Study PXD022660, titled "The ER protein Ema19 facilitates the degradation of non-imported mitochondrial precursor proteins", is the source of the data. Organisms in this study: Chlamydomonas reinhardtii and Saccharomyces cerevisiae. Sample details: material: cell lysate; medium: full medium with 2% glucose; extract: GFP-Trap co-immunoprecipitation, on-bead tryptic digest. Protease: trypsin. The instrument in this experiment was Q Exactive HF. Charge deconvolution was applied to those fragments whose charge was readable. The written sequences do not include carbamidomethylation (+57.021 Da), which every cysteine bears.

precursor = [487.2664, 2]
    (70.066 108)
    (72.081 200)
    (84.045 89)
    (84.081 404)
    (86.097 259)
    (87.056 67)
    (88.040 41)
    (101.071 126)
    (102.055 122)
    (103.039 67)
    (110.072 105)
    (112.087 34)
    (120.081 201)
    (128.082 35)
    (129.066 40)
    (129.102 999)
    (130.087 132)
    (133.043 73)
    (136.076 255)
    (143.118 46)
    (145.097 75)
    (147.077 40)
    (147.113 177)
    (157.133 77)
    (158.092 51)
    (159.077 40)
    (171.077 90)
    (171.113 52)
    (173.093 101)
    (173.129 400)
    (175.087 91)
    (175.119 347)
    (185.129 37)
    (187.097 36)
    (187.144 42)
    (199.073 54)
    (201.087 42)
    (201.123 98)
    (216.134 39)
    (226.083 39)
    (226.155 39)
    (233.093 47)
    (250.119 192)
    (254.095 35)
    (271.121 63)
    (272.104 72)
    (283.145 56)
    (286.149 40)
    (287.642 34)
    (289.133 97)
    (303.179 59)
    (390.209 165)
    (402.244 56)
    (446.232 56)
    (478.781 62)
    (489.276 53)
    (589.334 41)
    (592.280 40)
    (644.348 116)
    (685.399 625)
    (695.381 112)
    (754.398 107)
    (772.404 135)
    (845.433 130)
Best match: KCPVSNLR
Conf.: very strong
Competing matches: none in contention
Mods: only the fixed ones
Calculated monoisotopic mass: 972.5175 Da
Protein's organism: Saccharomyces cerevisiae
Peak identities:
- 70.066: imm(P)
- 72.081: imm(V)
- 84.081: imm(K-NH3)
- 86.097: imm(L/I)
- 87.056: imm(N)
- 112.087: imm(R-NH3)
- 133.043: imm(C(cam))
- 158.092: y1-NH3
- 175.119: y1
- 271.121: b2-H2O
- 272.104: b2-NH3
- 289.133: b2
- 402.244: y3
- 489.276: y4
- 685.399: y6
- 845.433: y7